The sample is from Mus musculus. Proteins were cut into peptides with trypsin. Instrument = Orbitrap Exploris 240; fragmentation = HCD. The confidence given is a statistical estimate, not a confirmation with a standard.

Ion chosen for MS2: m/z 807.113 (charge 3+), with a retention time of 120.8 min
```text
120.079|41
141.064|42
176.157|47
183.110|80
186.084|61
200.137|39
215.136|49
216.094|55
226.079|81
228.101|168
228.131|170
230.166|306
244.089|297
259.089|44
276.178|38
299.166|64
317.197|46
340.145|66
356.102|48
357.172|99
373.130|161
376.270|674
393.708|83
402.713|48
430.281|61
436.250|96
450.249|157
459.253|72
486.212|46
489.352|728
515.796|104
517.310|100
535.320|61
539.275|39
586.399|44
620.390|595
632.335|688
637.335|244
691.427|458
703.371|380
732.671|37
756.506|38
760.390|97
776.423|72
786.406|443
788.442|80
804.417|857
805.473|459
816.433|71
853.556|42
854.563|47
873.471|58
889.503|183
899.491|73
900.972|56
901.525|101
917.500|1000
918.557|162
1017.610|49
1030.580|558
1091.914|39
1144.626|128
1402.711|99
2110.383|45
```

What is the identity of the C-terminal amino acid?
K = lysine.

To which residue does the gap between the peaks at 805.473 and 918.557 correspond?
The spacing comes out at 113.084. That corresponds to leucine or isoleucine (L/I), residue mass 113.084.

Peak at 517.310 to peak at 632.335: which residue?
The spacing of 115.025 matches asparagine (N) with deamidation, whose residue mass is 115.027.

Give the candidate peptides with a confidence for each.
  [TMT6plex]-SLSN[Deamidated]ATIINEEVLNAMLK[TMT6plex] 0.99

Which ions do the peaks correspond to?
b7 (917.50), b6 (804.42), y2 (489.35), b4 (632.34), y1 (376.27), y3 (620.39), b8 (1030.58), y5 (805.47), y4 (691.43), b6-H2O (786.41), b5 (703.37), tag ion (230.17), int. NE (244.09), a7 (889.50), int. IN (228.13), y6 (918.56), int. NEE (373.13), b9 (1144.63), y6-NH3 (901.53), b3 (517.31), b11 (1402.71), int. INE (357.17), int. NE-H2O (226.08), y5-NH3 (788.44), b7-H2O (899.49), a6 (776.42), int. LNA (299.17), int. NA (186.08), b2 (430.28), int. NE-CO (216.09), y7 (1017.61), int. TI (215.14), b1 (317.20), int. INEE (486.21), int. EE (259.09), int. IN-CO (200.14)